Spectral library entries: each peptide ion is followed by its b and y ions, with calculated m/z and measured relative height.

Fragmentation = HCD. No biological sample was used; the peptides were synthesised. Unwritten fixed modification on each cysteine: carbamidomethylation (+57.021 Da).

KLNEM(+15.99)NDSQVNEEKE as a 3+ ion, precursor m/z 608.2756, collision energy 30
	148.060|130 <y1>
	242.186|106 <b2>
	276.155|329 <y2>
	316.657|29 <b5++>
	324.645|67 <y5++>
	356.229|124 <b3>
	373.679|49 <b6++>
	374.180|101 <y6++>
	405.198|212 <y3>
	431.192|343 <b7++>
	438.209|38 <y7++>
	474.708|401 <b8++>
	481.725|30 <y8++>
	485.272|104 <b4>
	534.241|181 <y4>
	538.737|102 <b9++>
	539.238|57 <y9++>
	588.272|76 <b10++>
	596.260|24 <y10++>
	632.307|151 <b5>
	645.293|17 <b11++>
	648.284|999 <y5>
	669.778|11 <y11++>
	709.814|49 <b12++>
	746.350|116 <b6>
	747.352|730 <y6>
	774.336|9 <b13++>
	861.377|274 <b7>
	875.411|190 <y7>
	948.409|177 <b8>
	962.443|143 <y8>
	1076.468|276 <b9>
	1077.469|159 <y9>
	1175.536|35 <b10>

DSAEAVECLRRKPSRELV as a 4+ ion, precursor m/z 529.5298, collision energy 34
	118.086|194 <y1>
	203.066|213 <b2>
	231.170|34 <y2>
	302.177|10 <y5++>
	471.942|70 <y11+++>
	492.801|22 <y8++>
	514.956|116 <y12+++>
	547.979|188 <y13+++>
	571.658|695 <y14+++>
	614.672|851 <y15+++>
	638.351|999 <y16+++>
	667.362|102 <y17+++>
	700.399|45 <y6>
	828.494|16 <y7>

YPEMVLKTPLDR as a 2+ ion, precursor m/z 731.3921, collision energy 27
	175.119|263 <y1>
	261.123|139 <b2>
	290.146|33 <y2>
	390.166|216 <b3>
	500.283|279 <y4>
	521.206|173 <b4>
	536.813|170 <y9++>
	601.330|727 <y5>
	601.334|727 <y10++>
	620.275|309 <b5>
	649.860|999 <y11++>
	729.425|515 <y6>
	733.359|221 <b6>
	842.509|615 <y7>
	861.454|144 <b7>
	941.578|326 <y8>
	962.502|138 <b8>
	1072.618|208 <y9>
	1201.661|260 <y10>
	1287.665|95 <b11>

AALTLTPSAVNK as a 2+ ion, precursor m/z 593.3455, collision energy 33
	143.081|195 <b2>
	147.113|50 <y1>
	256.166|221 <b3>
	261.156|220 <y2>
	308.177|46 <y6++>
	357.213|243 <b4>
	358.701|25 <y7++>
	360.224|106 <y3>
	415.243|4 <y8++>
	431.261|86 <y4>
	465.766|7 <y9++>
	470.297|29 <b5>
	518.293|56 <y5>
	557.827|4 <y11++>
	571.345|27 <b6>
	615.346|999 <y6>
	716.394|743 <y7>
	829.478|413 <y8>
	930.525|503 <y9>
	1043.609|68 <y10>
	1114.647|5 <y11>

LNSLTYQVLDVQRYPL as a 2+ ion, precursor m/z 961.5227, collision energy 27
	228.134|315 <b2>
	229.155|941 <y2>
	315.166|491 <b3>
	392.218|253 <y3>
	428.250|89 <b4>
	529.298|129 <b5>
	548.319|407 <y4>
	676.378|524 <y5>
	692.361|117 <b6>
	765.917|123 <b13++>
	775.446|474 <y6>
	820.420|105 <b7>
	847.449|65 <b14++>
	847.959|32 <y14++>
	890.473|715 <y7>
	895.975|25 <b15++>
	919.488|143 <b8>
	1003.557|999 <y8>
	1032.572|43 <b9>
	1102.625|660 <y9>
	1147.599|55 <b10>
	1230.684|522 <y10>
	1246.668|29 <b11>
	1374.726|15 <b12>
	1393.747|548 <y11>
	1494.795|480 <y12>
	1530.828|170 <b13>
	1607.879|58 <y13>
	1693.891|251 <b14>
	1694.911|189 <y14>

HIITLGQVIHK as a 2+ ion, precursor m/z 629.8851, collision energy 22
	147.113|95 <y1>
	251.150|831 <b2>
	284.172|159 <y2>
	364.234|179 <b3>
	397.256|39 <y3>
	465.282|53 <b4>
	556.832|230 <b10++>
	561.356|99 <y10++>
	578.366|116 <b5>
	624.383|31 <y5>
	681.404|247 <y6>
	794.488|52 <y7>
	862.515|79 <b8>
	895.536|225 <y8>
	975.599|115 <b9>
	1008.620|999 <y9>
	1121.704|64 <y10>

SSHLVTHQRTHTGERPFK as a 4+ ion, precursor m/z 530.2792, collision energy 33
	147.113|866 <y1>
	175.071|362 <b2>
	312.130|579 <b3>
	417.727|553 <y7++>
	498.596|330 <y12+++>
	532.278|647 <y13+++>
	565.301|719 <y14+++>
	602.996|999 <y15+++>
	648.682|750 <y16+++>
	733.399|503 <y6>